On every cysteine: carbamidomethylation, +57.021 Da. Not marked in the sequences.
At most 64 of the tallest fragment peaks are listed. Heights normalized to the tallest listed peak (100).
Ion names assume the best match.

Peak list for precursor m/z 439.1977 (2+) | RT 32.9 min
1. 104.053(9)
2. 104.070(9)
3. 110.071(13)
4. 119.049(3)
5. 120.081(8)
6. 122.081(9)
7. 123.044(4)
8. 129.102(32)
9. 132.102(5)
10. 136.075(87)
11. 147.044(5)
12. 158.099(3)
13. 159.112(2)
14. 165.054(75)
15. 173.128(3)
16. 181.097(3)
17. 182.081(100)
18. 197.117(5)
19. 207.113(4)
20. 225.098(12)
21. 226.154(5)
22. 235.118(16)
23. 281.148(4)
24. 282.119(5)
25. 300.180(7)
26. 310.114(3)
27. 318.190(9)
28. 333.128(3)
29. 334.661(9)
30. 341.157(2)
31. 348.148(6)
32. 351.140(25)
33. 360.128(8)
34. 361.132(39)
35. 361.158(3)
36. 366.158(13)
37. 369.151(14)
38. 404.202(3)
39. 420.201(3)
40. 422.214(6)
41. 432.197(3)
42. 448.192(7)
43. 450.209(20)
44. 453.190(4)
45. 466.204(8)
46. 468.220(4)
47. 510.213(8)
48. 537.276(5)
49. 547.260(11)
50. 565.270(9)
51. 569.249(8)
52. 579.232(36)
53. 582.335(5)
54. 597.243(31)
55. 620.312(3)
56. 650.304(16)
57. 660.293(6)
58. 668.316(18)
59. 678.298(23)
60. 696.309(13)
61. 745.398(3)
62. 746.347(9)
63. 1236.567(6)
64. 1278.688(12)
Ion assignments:
* 104.053 = imm(M)
* 110.071 = imm(H)
* 136.075 = imm(Y)
* 182.081 = y1
* 225.098 = internal HS
* 235.118 = internal PH
* 281.148 = y2
* 282.119 = internal HSG
* 348.148 = b3-H2O
* 366.158 = b3
* 369.151 = internal HSGS
* 453.190 = b4
* 466.204 = internal PHSGS
* 510.213 = b5
* 565.270 = internal PHSGSV
* 569.249 = a6
* 579.232 = b6-H2O
* 597.243 = b6
* 668.316 = a7
* 678.298 = b7-H2O
* 696.309 = b7
* 746.347 = y7
First choice: MPHSGSVY
Certainty: high, 99%
PTMs: none; Formula: C38H56N10O12S; Bonds covered: 6 of 7; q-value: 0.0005; Protein match: Nuclear receptor subfamily 4 group A member 2 (NR4A2, P43354); Protein positions: 114-121; Neutral mass: 876.381 Da

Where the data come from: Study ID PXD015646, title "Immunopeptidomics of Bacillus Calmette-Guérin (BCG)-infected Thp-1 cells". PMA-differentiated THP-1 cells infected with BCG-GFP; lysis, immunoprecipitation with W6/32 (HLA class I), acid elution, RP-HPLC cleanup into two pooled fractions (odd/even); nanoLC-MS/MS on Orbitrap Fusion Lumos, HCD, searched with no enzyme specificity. Sample details: organism: Homo sapiens infected with Mycobacterium bovis BCG; strain: THP-1; material: macrophage-like cells (PMA-differentiated); treatment: infection with BCG-GFP; extract: HLA class I-bound peptides (W6/32 immunoprecipitation); fraction: pooled odd HPLC fractions. The peptides were measured without protease digestion. Instrument | Orbitrap Fusion Lumos.